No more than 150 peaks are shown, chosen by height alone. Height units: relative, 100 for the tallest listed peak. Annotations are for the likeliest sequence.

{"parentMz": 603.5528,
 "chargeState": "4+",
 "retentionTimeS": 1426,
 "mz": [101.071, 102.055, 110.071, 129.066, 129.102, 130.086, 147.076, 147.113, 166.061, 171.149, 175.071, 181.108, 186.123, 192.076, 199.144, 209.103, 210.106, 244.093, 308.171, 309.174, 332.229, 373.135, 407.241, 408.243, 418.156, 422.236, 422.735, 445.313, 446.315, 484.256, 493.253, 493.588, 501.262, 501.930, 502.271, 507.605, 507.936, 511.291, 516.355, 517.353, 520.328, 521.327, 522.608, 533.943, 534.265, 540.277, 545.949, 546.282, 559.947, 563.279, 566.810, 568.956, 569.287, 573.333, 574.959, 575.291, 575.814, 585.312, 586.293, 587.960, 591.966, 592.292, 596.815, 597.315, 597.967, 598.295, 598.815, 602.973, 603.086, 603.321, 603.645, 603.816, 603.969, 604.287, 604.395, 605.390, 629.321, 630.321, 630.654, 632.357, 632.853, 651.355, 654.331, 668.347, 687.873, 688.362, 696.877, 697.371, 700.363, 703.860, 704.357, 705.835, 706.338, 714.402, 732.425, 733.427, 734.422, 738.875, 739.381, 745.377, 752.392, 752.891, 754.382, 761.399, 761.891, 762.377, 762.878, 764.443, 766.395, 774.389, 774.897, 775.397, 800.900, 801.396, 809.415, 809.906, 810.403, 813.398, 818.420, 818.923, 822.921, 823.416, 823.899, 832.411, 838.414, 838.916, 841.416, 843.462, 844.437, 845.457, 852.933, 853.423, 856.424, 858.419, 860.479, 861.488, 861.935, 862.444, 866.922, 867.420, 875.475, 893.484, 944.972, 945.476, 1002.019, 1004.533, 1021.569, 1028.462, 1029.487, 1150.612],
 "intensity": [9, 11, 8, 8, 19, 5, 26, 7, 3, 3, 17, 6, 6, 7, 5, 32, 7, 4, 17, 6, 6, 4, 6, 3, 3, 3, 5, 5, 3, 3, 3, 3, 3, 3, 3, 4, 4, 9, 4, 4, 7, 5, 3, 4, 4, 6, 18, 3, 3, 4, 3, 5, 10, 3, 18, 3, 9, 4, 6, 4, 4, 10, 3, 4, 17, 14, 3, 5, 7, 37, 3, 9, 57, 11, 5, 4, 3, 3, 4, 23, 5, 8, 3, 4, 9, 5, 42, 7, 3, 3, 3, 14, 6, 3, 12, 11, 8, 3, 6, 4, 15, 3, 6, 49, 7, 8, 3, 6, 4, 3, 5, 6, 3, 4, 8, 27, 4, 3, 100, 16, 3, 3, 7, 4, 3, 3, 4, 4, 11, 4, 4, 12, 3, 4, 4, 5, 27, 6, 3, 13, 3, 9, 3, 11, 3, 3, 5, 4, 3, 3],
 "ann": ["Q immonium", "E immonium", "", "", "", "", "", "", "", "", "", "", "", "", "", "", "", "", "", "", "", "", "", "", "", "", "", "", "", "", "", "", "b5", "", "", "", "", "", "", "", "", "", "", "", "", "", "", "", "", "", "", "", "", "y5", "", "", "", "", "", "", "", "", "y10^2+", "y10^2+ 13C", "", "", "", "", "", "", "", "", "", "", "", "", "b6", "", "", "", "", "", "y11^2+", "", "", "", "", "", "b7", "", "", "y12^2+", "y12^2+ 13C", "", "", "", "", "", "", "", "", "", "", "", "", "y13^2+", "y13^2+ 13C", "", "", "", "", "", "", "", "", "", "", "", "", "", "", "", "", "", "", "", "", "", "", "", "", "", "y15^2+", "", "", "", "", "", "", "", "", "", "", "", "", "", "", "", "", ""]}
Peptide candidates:
- KAATEQASTICDYAQEKGEVIR (prob. 60%)
Probably co-isolated: AHVVLPFHKEMDAAQESALGKK, charge 4, m/z 602.32; its peaks: y1 147.113, b2 209.103, b3 308.171, y3 332.229, b4 407.241, y4 445.313, y7 732.425, b7 764.443, y8 860.479

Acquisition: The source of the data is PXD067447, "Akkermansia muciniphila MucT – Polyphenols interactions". Biological source: Akkermansia muciniphila ATCC BAA-835. Experimental condition: strain: MucT (ATCC BAA-835); material: cells; medium: basal medium; treatment: vehicle control; time: 21 h. Peptides were produced with trypsin as the protease. Fragmentation was carried out by HCD, with Orbitrap Exploris 480 as the instrument.